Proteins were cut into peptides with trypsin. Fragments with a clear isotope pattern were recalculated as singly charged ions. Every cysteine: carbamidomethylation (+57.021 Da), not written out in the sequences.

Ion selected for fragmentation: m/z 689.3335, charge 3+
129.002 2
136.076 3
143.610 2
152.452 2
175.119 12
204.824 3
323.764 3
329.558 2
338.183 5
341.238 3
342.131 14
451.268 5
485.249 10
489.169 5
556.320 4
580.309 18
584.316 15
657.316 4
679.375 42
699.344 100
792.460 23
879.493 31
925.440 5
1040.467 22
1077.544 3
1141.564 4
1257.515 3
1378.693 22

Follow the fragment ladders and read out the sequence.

The precursor ion (m/z 689.3335, charge 3+) has a neutral mass of 2064.979 Da.

Beginning at water plus a proton (19.018), read the y ions from the C-terminus:
y1 175.119: +156.101 = R
y2 338.183: +163.064 = Y
y3 451.268: +113.085 = L/I
y4 580.309: +129.041 = E
y5 679.375: +99.066 = V
y6 792.460: +113.085 = L/I
y7 879.493: +87.033 = S
y9 1141.564: +262.071 = a gap that fits D + M(+15.99), or M + M (order open)
Subtracting the last y ion from MH+: 924.42 = an unread stretch

The b series is read from the N-terminus and starts from a proton (1.007):
b ion 485.249: +484.242 = an unread stretch
b ion 584.316: +99.067 = V
b ion 699.344: +115.028 = D
b ion 925.440: +226.096 = a gap that fits E + P (order open)
b ion 1040.467: +115.027 = D

Given the precursor mass, the b ion at 1040.467 and the y ion at 879.493 break bonds that are 147.03 apart: M(+15.99)

Result: [484.242 Da]VD[226.096 Da]DM(ox)SLVELYR, incomplete where a mass is shown. I and L are not distinguished.

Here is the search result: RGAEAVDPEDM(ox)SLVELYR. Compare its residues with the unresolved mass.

RGAEA accounts for the 484.242 gap (calc. 484.239).
PE accounts for the 226.096 gap (calc. 226.095).
Peptide mass: 2064.979 Da (calculated).

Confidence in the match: almost certain, 99%
Marked peaks: 136.076 = immonium Y, 175.119 = y1, 338.183 = y2, 342.131 = int(DPE), 451.268 = y3, 485.249 = b5, 489.169 = int(PEDM(ox)), 556.320 = a6, 580.309 = y4, 584.316 = b6, 679.375 = y5, 699.344 = b7, 792.460 = y6, 879.493 = y7, 925.440 = b9, 1040.467 = b10, 1141.564 = y9, 1257.515 = b12-17